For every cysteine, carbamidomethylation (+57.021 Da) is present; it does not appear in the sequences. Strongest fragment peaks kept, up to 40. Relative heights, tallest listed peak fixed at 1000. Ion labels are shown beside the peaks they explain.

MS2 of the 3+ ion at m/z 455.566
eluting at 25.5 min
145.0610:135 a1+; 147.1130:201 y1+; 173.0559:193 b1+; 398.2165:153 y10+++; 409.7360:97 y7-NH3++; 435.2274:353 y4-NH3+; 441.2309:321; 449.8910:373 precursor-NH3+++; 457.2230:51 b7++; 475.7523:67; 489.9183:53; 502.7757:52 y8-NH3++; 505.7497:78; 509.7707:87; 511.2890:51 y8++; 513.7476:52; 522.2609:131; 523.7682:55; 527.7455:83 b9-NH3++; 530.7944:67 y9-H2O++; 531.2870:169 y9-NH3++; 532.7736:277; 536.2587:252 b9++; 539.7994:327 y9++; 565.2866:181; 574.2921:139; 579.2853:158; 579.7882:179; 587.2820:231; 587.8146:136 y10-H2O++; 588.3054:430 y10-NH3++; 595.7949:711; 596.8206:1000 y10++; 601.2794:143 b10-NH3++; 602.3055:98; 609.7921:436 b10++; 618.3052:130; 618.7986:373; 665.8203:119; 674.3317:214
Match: [Carbamyl]-ENGWRARSAFK (strong)
PTMs: carbamylation on the N-terminus
Matched intensity: 56%
Cleavages seen: 6 of 10
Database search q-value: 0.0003
Neutral mass: 1363.676 Da

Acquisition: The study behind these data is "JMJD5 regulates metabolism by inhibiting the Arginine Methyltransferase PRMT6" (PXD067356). The study's record names Homo sapiens and Mus musculus. Recorded for this sample: genotype: JMJD5 catalytically dead mutant. The proteins had been digested by trypsin. Instrument: Orbitrap Fusion Lumos (fragmentation by HCD).